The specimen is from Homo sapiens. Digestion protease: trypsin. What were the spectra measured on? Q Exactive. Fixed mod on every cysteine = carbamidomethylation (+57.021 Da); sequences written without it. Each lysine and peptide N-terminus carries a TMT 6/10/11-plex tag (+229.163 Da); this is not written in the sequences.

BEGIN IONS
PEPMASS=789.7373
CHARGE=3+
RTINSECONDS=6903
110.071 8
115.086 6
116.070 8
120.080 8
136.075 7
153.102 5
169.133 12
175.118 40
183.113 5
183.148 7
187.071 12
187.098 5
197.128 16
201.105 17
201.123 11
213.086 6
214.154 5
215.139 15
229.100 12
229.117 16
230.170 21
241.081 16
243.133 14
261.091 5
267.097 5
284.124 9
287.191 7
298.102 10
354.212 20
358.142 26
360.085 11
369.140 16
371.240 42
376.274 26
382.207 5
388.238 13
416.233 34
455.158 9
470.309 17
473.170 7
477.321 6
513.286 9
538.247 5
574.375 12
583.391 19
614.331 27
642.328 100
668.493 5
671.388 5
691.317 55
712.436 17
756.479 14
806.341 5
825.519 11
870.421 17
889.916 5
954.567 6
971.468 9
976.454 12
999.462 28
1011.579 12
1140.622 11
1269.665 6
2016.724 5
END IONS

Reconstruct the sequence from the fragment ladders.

The precursor is at m/z 789.7373, its charge is 3+, and its neutral mass is 2366.190 Da.

Series: y; read from: C-terminus; start: water plus a proton (19.018):
y1 175.118: +156.100 = R
y3 371.240: +196.122 = a gap that fits P + V (order open)
y4 470.309: +99.069 = V
y5 583.391: +113.082 = L/I
y6 712.436: +129.045 = E
y7 825.519: +113.083 = L/I
y8 954.567: +129.048 = E
y9 1011.579: +57.012 = G
y10 1140.622: +129.043 = E
y11 1269.665: +129.043 = E
MH+ exceeds the last y ion by 1097.53, corresponding to residues not identified by this step

The b ladder begins at 1.007 (a proton) and is read from the N-terminus:
b1 287.191: +286.184 = G with the terminal +229.16
b2 416.233: +129.042 = E
b3 513.286: +97.053 = P
b4 642.328: +129.042 = E
b6 870.421: +228.093 = a gap that fits D + L/I, or E + V, or M + P, or N + N (order open)
b7 999.462: +129.041 = E

Joining the ladders at b 999.462 and y 1269.665: 99.08 = V

Sequence with mass gaps: GEPE<228.093>EVEEGELELV<196.122>R. L is written for L/I.

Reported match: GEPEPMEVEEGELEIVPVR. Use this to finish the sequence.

228.093 Da is PM, whose residues add up to 228.093.
196.122 Da is PV, whose residues add up to 196.121.
Its calculated mass is 2366.188 Da, and the precursor gives 2366.190.

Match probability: 99%
Ion assignments: 175.12 = y1 +R | 371.24 = y3 +PV | 470.31 = y4 +V | 583.39 = y5 +I | 712.44 = y6 +E | 825.52 = y7 +L | 954.57 = y8 +E | 1011.58 = y9 +G | 1140.62 = y10 +E | 1269.67 = y11 +E | 287.19 = b1 +G | 416.23 = b2 +E | 513.29 = b3 +P | 642.33 = b4 +E | 870.42 = b6 +PM | 999.46 = b7 +E | 354.21 = y3-NH3 | 388.24 = a2 | 614.33 = a4 | 971.47 = a7 | 169.13 = VP-CO internal | 187.07 = EG internal | 197.13 = VP internal | 201.11 = PM-CO internal | 201.12 = EV-CO internal | 215.14 = EL-CO internal | 229.10 = PM internal | 229.12 = EV internal | 243.13 = EL internal | 261.09 = ME internal | 358.14 = EPM internal | 230.17 = tag ion